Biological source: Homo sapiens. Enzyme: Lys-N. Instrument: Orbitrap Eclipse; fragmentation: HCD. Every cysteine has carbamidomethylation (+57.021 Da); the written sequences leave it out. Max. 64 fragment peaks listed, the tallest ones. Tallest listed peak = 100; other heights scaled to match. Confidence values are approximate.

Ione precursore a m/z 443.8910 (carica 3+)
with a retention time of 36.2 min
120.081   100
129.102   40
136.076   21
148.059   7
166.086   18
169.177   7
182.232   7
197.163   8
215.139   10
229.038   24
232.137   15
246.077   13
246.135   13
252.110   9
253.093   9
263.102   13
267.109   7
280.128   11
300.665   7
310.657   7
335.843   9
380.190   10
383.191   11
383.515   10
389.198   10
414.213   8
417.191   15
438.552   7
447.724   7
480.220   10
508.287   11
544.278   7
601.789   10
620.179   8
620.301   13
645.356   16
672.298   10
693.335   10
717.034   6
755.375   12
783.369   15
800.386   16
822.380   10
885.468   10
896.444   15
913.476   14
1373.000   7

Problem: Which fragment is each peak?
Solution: 120.081 (imm. F), 136.076 (imm. Y), 166.086 (y1), 246.135 (b4-NH3^2), 252.110 (int. HN), 263.102 (y2-NH3), 267.109 (int. EH), 280.128 (y2), 310.657 (b5-NH3^2), 380.190 (int. LEH), 414.213 (int. YIH), 417.191 (y3), 480.220 (y7^2), 508.287 (b4), 620.301 (b5-NH3), 693.335 (y5), 783.369 (b6-NH3), 800.386 (b6), 822.380 (y6), 896.444 (b7-NH3), 913.476 (b7)

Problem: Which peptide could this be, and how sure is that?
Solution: KLEHEYIHNF
Probability correct: 99%

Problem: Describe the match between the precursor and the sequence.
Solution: Referenced to the computed m/z of 443.8911, the error is -0.1 ppm.

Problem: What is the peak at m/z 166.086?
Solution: Ion: y1. m/z: 166.086. Corresponds to the last residue (F), charge 1+.

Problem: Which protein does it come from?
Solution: Microtubule-associated protein RP/EB family member 2 (MAPRE2, Q15555), residues 109 to 118 (other genes whose proteins hold it: 1).

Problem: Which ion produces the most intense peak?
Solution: Assignment for m/z 120.081: imm. F, i.e. the immonium ion of phenylalanine.